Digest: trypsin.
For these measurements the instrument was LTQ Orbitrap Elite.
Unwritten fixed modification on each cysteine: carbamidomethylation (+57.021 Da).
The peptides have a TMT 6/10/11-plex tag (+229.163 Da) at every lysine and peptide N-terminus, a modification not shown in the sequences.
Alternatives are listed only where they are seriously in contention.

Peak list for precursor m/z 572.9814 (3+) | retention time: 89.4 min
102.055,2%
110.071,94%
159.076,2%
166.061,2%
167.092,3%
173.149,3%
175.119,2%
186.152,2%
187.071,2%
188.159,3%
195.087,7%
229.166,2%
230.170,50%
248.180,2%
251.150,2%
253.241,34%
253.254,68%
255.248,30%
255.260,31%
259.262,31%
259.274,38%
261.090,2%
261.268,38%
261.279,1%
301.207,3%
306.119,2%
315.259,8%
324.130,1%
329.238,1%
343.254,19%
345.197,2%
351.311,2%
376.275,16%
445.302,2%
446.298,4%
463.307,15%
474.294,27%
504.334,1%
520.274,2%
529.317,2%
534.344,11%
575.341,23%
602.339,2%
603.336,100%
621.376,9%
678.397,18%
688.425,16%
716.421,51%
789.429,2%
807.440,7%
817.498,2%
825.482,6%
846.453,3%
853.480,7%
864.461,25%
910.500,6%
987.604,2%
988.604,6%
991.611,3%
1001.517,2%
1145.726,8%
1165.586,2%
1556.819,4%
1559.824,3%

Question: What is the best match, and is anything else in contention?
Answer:
1. LMELHGEGSASK - 99%

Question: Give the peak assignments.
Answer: E immonium at 102.055; H immonium at 110.071; internal-SA at 159.076; internal-HG-CO at 167.092; internal-GE at 187.071; internal-HG at 195.087; cleaved tag at 230.170; internal-LH at 251.150; internal-ME at 261.090; internal-HGE-H2O at 306.119; a1 at 315.259; internal-HGE at 324.130; b1 at 343.254; y1 at 376.275; a2 at 446.298; y2 at 463.307; b2 at 474.294; b7++ at 520.274; y3 at 534.344; a3 at 575.341; b3 at 603.336; y4 at 621.376; y5 at 678.397; a4 at 688.425; b4 at 716.421; y6-H2O at 789.429; y6 at 807.440; a5 at 825.482; y7-H2O at 846.453; b5 at 853.480; y7 at 864.461; b6 at 910.500; y8 at 1001.517; b9-H2O at 1165.586

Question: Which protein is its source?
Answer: Small ribosomal subunit protein eS1 (MGAL_10B057105, A0A8B6CX88), residues 211 to 222.

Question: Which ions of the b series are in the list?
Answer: b1, b2, b3, b4, b5, b6 and b7.

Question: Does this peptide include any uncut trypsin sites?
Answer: None were missed.